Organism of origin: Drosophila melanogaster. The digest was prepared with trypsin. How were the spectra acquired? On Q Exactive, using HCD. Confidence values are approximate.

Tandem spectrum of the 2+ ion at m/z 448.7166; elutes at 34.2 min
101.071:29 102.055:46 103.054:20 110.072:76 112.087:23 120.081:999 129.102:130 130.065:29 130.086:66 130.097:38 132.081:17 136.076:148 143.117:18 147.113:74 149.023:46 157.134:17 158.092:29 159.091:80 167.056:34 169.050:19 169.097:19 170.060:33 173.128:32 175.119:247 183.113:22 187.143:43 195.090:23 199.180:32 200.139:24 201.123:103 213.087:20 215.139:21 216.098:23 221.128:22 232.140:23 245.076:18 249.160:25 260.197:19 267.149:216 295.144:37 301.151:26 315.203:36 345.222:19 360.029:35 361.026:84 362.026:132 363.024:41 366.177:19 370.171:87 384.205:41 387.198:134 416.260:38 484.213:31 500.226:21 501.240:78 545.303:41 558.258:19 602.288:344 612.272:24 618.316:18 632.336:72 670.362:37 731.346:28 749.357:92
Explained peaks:
y1 +R 175.119
y3 +PD 387.198
y4 +N 501.240
y5 +T 602.288
y6 +F 749.357
b2 +FF 295.144
y1-NH3 158.092
y3-NH3 370.171
y4-NH3 484.213
y6-H2O 731.346
y6-H2O^2 366.177
a2 267.149
internal PD 213.087
internal TN 216.098
immonium R-NH3 112.087
immonium F 120.081
Top hit: FFTNPDR
Match probability: 98%
Mods: none
Chemical formula: C41H57N11O12
Error: -0.2 ppm
Share of listed intensity explained: 54%